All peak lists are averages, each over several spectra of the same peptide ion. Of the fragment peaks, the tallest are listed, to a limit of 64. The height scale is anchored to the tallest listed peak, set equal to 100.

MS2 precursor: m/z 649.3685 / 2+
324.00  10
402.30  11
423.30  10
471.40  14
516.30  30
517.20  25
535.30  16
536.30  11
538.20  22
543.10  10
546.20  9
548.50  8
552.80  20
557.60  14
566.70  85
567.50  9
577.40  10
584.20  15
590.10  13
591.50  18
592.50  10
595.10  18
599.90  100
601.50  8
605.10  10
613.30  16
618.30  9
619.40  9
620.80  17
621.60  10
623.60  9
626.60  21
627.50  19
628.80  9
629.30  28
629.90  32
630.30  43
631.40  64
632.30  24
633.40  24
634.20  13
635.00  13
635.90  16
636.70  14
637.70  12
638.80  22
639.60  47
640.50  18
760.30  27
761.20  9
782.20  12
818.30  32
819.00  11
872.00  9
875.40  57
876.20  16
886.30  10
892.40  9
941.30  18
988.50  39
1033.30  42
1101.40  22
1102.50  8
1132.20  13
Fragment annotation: y3 +LNR 402.30, y4 +N 516.30, y5 +L 629.30, y6 +M 760.30, y7 +D 875.40, y8 +L 988.50, y9 +L 1101.40, y10(2+) +P 599.90, b4 423.30, b5 +D 538.20, y6+i 761.20, y9+i 1102.50
Best match: VPLLDMLNLNR
Est. probability: 99%
Alternatives: none close
Mods: none
Explained intensity: 27%
Bond coverage: 8 of 10
Protein: Protein efr3 (efr3, O59817)
Species: Schizosaccharomyces pombe

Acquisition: The origin of the sample is Schizosaccharomyces pombe. Fragmentation: CID. Fragment tolerance: 0.5 m/z.